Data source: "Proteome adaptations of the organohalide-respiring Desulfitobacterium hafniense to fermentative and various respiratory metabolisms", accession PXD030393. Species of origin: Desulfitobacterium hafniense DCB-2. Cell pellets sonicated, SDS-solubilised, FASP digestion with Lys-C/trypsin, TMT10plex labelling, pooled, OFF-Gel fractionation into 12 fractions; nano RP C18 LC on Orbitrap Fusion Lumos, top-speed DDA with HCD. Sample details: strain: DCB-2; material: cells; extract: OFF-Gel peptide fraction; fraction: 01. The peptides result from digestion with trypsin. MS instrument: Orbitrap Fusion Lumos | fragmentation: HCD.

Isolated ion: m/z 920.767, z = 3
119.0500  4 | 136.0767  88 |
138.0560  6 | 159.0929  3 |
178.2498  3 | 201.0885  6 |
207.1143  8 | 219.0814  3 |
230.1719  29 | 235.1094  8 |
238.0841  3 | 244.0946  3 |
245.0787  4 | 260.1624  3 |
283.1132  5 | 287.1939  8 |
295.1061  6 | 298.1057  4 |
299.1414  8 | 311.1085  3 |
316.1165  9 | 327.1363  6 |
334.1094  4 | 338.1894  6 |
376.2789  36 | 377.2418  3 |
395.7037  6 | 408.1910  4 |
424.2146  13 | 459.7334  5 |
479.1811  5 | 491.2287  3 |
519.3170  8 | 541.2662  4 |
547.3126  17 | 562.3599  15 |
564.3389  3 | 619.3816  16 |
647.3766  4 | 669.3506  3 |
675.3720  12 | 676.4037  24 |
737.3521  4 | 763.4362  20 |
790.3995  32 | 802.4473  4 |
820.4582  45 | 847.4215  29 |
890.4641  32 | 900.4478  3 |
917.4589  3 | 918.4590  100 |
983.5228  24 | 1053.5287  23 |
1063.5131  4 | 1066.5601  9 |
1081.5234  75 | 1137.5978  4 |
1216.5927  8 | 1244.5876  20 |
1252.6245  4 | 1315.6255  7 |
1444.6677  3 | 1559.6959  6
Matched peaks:
| m/z | ion |
|---|---|
| 376.2789 | y1 |
| 562.3599 | y2 |
| 619.3816 | y3 |
| 676.4037 | y4 |
| 763.4362 | y5 |
| 820.4582 | y6 |
| 983.5228 | y7 |
| 287.1939 | b1 |
| 547.3126 | b3 |
| 675.3720 | b4 |
| 790.3995 | b5 |
| 847.4215 | b6 |
| 918.4590 | b7 |
| 1081.5234 | b8 |
| 1244.5876 | b9 |
| 1315.6255 | b10 |
| 1444.6677 | b11 |
| 1559.6959 | b12 |
| 802.4473 | y6-H2O |
| 1066.5601 | y8-CH4SO |
| 1137.5978 | y9-CH4SO |
| 1252.6245 | y10-CH4SO |
| 900.4478 | b7-H2O |
| 1063.5131 | b8-H2O |
| 519.3170 | a3 |
| 647.3766 | a4 |
| 890.4641 | a7 |
| 1053.5287 | a8 |
| 1216.5927 | a9 |
| 201.0885 | internal-AE |
| 207.1143 | internal-AY-CO |
| 219.0814 | internal-AM[+15.9949] |
| 235.1094 | internal-AY |
| 244.0946 | internal-QD |
| 245.0787 | internal-ED |
| 283.1132 | internal-M[+15.9949]Y-CO |
| 298.1057 | internal-AED-H2O |
| 299.1414 | internal-YY-CO |
| 311.1085 | internal-M[+15.9949]Y |
| 316.1165 | internal-AED |
| 327.1363 | internal-YY |
| 334.1094 | internal-DAM[+15.9949] |
| 479.1811 | internal-YAED |
| 136.0767 | imm. Y |
| 159.0929 | imm. W |
| 230.1719 | tag ion |
Best candidate: [+229.1629]-GPYQDGAYYAEDAM[+15.9949]YGSGGWK[+229.1629]
Probability correct: 99%
Cleavages seen: 18 of 20 | Order not shown by the fragments: P2-Y3, A13-M14